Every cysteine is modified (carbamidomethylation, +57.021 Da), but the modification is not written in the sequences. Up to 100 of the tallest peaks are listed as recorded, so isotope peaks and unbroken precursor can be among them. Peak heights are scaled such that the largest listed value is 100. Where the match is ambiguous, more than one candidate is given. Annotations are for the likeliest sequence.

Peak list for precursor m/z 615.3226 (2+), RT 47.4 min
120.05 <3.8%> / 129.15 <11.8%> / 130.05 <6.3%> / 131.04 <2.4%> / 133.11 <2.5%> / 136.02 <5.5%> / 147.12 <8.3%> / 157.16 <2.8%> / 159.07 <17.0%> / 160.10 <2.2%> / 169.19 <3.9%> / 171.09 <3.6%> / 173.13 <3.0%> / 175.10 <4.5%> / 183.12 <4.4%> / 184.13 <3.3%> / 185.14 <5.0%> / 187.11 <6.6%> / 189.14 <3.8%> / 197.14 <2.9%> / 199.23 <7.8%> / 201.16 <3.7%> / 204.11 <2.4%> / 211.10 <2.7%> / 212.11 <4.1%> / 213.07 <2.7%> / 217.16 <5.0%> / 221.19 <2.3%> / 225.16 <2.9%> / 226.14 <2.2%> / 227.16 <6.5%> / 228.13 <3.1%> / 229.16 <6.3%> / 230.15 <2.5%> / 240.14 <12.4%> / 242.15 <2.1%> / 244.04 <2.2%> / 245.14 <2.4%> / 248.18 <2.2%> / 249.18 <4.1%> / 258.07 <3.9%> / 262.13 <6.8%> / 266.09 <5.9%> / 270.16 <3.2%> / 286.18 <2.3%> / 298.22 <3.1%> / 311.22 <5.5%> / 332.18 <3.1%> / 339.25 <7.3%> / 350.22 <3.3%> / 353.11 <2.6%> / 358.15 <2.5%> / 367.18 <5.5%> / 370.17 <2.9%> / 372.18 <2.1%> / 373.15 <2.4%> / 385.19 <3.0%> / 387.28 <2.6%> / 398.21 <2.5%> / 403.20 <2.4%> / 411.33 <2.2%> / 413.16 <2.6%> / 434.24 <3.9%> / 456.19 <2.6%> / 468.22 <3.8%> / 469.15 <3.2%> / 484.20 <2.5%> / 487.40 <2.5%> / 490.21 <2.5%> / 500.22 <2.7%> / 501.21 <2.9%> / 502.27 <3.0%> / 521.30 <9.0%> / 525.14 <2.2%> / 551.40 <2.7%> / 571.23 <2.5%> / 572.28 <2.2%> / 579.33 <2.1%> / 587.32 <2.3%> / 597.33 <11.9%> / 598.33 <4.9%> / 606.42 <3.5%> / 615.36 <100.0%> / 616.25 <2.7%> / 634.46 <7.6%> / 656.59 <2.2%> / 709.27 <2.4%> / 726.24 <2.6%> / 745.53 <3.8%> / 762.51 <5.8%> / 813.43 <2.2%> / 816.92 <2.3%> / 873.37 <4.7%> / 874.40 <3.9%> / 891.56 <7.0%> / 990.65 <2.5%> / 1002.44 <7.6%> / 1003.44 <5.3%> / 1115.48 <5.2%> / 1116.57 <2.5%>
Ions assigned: 147.12 y1, 434.24 y4, 521.30 y5, 634.46 y6, 762.51 y7, 891.56 y8, 990.65 y9, 240.14 b2, 339.25 b3, 468.22 b4, 129.15 y1-H2O, 579.33 b5-NH3, 212.11 a2, 311.22 a3, 606.42 parent-H2O^2
Matches:
- [Gln->pyro-Glu]-QQVEQLSSSLK (prob. 99%)
Chemical formula: C52H88N14O20 | Calculated mass: 1228.6299 Da | Precursor mass error: +0.6 ppm | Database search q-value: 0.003 | Protein: Nuclear mitotic apparatus protein 1 (Numa1, E9Q7G0) | Location: 545-555 | Organism: Mus musculus | Observed mass: 1228.631 Da | Residues whose order the peaks leave open: Q1-Q2, S8-L10

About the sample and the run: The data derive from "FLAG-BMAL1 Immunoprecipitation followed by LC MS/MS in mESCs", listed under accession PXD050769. Sample species: Mus musculus. Experimental condition: strain: embryonic stem cells; material: nuclear extract; genotype: FLAG-BMAL1 expressing; treatment: anti-FLAG immunoprecipitation; extract: anti-FLAG pull-down, on-bead tryptic digest. The protein sample was treated with trypsin for digestion. Fragmentation was carried out by HCD, with LTQ Orbitrap as the instrument. The fragment scans are low resolution (about ±0.5 m/z).